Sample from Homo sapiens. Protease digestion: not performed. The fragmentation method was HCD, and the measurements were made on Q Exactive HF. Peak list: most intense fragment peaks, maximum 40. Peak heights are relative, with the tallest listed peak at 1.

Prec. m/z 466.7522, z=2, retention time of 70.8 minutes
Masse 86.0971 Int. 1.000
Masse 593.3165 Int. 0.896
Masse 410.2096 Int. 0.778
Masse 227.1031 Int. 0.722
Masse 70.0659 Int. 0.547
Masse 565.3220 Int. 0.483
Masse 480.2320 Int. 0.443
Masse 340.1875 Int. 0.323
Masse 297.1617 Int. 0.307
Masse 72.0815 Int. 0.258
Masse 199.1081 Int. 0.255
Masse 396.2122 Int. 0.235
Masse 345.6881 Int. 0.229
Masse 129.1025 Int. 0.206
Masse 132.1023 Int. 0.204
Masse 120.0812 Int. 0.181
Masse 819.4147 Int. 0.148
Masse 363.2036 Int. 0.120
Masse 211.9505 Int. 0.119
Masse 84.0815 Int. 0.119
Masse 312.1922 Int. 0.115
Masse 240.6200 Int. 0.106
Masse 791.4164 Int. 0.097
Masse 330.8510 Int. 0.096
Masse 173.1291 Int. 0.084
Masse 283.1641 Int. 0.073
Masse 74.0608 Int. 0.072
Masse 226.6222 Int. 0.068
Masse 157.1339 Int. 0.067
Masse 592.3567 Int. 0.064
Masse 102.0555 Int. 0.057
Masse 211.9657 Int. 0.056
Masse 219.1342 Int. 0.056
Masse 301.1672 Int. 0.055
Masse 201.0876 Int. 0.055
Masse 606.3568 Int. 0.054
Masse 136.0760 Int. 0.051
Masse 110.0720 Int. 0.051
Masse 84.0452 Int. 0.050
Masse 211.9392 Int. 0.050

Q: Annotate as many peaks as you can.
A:
70.0659: Imm-P
84.0452: Imm-E-18
86.0971: Imm-L/I
102.0555: Imm-E
132.1023: y1
199.1081: a2
219.1342: y2
227.1031: b2
312.1922: a3
340.1875: b3
480.2320: y5
593.3165: y6

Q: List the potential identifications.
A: PELLSSSSL
Match probability: 95%

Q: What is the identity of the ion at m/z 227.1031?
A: m/z: 227.1031 | Ion: b2 | Description: the first 2 residues (PE), charge 1+

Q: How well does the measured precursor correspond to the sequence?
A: The calculated m/z comes out at 466.7504, for an error of +3.9 ppm.